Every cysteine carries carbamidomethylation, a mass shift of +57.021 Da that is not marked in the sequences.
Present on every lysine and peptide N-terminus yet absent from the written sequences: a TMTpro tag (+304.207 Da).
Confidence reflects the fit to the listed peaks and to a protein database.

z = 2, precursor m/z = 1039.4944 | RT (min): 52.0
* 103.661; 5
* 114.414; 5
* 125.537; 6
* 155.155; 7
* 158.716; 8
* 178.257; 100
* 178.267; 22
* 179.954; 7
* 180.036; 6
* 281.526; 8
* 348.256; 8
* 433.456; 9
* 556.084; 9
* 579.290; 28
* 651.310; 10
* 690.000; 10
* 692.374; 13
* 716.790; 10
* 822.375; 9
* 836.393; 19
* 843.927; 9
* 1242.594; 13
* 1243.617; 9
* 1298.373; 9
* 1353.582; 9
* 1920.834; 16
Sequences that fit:
1. CGEGQLCYNLPGSYR: 90%
Molecular formula: C82[13C]7H137N23[15N]2O28S2 | Precursor error: +2.9 ppm | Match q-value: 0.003 | Measured neutral mass: 2076.974 Da
Marked peaks: y5 579.29, b3 651.31, y6 692.37, b5 836.39, y10 1242.59

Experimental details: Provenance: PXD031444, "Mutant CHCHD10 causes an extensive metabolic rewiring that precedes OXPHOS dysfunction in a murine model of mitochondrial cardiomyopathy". Sampled organism(s): Mus musculus. Recorded for this sample: material: heart. Protease used: trypsin. MS2 spectra: HCD, acquired on Orbitrap Fusion Lumos.